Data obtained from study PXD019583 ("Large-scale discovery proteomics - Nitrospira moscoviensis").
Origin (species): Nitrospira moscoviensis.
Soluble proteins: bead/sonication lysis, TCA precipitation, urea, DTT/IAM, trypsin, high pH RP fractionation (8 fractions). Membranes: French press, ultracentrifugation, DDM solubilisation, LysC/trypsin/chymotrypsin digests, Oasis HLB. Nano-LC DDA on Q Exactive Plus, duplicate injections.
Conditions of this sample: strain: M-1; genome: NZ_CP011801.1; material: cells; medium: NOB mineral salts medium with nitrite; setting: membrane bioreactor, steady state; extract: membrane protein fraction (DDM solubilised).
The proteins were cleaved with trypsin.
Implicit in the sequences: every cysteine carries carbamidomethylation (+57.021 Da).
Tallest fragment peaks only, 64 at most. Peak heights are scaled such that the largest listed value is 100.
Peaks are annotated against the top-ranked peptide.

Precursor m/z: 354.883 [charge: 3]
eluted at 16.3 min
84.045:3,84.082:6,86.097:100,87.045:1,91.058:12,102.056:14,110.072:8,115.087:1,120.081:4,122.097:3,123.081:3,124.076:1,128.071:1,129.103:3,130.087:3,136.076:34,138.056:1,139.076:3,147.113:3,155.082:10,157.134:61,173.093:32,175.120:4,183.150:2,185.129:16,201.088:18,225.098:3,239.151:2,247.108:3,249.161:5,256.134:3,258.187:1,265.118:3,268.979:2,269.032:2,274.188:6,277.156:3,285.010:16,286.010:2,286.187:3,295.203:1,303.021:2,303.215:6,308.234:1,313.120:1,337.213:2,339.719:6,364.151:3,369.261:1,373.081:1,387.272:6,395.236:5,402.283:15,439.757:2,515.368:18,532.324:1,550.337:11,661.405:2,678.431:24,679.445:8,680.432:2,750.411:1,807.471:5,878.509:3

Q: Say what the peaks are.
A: 147.113 y1, 303.215 y2, 402.283 y3, 515.368 y4, 258.187 y4²⁺, 678.431 y5, 339.719 y5²⁺, 807.471 y6, 878.509 y7, 439.757 y7²⁺, 185.129 b2, 129.103 y1-H2O, 130.087 y1-NH3, 286.187 y2-NH3, 661.405 y5-NH3, 395.236 y6-H2O²⁺, 157.134 a2, 173.093 AE-CO internal, 201.088 AE internal, 249.161 YL-CO internal, 277.156 YL internal, 364.151 AEY internal, 369.261 LVR internal, 532.324 YLVR internal, 84.045 imm E-H2O, 84.082 imm K-NH3, 86.097 imm L/I, 102.056 imm E, 136.076 imm Y

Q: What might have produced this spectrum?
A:
1) ALAEYLVRK (99%)

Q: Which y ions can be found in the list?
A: y1, y2, y3, y4, y5, y6 and y7.

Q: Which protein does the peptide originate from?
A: Lipoprotein (NITMOv2_1176, A0A0K2GAH5), residues 92 to 100.

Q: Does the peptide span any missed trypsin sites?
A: The sequence shows 1: after R8.

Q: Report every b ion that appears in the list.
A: b2.